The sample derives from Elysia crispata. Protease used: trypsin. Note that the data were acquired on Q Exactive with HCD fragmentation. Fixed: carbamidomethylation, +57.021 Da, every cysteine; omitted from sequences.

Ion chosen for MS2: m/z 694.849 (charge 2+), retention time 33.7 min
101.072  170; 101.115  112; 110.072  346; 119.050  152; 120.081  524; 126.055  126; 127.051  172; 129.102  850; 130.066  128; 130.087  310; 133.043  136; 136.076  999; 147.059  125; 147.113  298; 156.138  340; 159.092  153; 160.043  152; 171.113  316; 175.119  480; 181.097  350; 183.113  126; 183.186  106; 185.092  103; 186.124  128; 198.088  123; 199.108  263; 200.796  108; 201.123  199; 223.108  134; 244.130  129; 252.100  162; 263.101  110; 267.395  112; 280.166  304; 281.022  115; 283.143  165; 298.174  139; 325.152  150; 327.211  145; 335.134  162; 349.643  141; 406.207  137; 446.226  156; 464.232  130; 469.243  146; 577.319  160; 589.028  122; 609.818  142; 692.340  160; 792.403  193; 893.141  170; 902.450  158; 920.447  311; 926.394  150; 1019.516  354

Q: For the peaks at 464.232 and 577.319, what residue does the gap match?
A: Measured gap 113.087 versus residue mass 113.084: a match to leucine or isoleucine (L/I).

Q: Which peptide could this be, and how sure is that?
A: GNPTVEVDLTTDK [99%]

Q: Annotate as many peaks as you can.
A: 129.102 (y1-H2O), 1019.516 (y9), 920.447 (y8), 130.087 (y1-NH3), 280.166 (int(PTV-H2O)), 147.113 (y1), 252.100 (b3-NH3), 692.340 (y6), 577.319 (y5), 902.450 (y8-H2O), 446.226 (y4-H2O), 469.243 (b5), 298.174 (int(PTV)), 464.232 (y4), 244.130 (y2-H2O)

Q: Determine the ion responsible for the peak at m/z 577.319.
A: The m/z 577.319 peak is y5, meaning the last 5 residues (LTTDK), charge 1+.

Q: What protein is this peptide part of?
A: Enolase (RRG08_027375, A0AAE0YL81), residues 16 to 28.